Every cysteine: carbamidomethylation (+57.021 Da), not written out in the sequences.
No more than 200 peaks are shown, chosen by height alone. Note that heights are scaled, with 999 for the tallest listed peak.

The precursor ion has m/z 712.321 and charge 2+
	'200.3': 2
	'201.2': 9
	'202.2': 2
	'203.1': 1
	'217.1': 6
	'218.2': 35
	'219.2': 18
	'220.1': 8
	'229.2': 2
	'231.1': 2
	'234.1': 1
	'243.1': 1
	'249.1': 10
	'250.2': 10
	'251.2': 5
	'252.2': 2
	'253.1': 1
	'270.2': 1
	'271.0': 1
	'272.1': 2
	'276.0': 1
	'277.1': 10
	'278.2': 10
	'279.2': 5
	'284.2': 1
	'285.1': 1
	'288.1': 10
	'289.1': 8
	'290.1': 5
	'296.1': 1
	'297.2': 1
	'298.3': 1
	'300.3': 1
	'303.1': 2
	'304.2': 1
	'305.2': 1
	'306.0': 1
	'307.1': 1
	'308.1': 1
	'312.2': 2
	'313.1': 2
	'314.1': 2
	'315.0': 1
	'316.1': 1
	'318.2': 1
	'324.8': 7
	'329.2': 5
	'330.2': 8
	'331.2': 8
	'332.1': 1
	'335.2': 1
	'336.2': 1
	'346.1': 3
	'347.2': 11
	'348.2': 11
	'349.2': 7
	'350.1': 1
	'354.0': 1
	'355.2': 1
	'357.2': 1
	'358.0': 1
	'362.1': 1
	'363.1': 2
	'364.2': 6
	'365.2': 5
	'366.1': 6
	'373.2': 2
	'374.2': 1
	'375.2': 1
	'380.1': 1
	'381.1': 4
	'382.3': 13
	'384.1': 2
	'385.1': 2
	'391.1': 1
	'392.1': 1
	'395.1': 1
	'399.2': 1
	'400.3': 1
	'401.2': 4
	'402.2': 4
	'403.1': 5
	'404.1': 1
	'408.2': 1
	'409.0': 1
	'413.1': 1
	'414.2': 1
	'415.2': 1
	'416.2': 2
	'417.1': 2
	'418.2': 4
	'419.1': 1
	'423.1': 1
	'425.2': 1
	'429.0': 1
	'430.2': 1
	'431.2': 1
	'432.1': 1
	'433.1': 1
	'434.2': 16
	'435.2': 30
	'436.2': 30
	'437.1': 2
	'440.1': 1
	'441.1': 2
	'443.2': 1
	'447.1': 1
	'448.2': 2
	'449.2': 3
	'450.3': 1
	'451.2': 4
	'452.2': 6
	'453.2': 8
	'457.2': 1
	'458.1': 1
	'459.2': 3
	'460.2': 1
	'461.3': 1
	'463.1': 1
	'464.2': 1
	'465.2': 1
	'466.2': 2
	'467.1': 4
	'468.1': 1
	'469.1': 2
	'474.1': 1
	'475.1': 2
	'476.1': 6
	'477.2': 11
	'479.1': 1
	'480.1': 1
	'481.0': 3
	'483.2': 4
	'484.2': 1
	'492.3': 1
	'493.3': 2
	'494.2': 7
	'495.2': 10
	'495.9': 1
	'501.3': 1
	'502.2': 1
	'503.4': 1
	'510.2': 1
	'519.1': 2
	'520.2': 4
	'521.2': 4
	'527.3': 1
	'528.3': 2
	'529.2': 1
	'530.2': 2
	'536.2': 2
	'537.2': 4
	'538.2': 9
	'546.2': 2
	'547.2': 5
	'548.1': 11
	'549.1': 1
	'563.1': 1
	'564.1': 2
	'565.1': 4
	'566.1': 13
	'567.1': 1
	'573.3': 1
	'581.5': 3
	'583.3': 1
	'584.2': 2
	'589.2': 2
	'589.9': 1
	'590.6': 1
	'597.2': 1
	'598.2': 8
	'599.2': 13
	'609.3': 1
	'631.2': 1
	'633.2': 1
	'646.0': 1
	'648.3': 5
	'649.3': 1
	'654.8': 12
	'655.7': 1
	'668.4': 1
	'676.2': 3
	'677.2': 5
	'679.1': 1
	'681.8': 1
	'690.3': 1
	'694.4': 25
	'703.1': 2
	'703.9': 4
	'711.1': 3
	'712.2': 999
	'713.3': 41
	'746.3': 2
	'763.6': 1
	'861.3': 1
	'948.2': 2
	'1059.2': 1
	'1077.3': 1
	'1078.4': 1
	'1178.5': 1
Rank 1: DITESDDTSERR
P(correct): 90%
Chemical formula: C54H90N18O27
Bonds covered: 8 of 11
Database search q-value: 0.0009
From protein: Probable superoxide dismutase [Fe] (sodF, O35023)
What each peak is: 547.2 is y4, 648.3 is y5, 382.3 is y6++, 483.2 is y8++, 548.1 is y9++, 598.2 is y10++, 654.8 is y11++, 229.2 is b2, 330.2 is b3, 459.2 is b4, 546.2 is b5, 312.2 is b3-H2O, 441.1 is b4-H2O, 528.3 is b5-H2O, 201.2 is a2, 460.2 is b4 isotope, 529.2 is b5-H2O isotope, 649.3 is y5 isotope

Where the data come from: Taxon: Bacillus subtilis subsp. subtilis NCIB 3610 = ATCC 6051 = DSM 10. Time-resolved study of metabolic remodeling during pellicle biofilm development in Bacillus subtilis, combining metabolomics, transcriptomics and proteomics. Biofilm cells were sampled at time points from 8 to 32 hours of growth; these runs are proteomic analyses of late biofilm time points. Recorded for this sample: strain: NCIB 3610; material: pellicle biofilm cells; time: 32 h. Digested with trypsin. Fragmentation = HCD. Fragment m/z values are accurate only to about 0.5.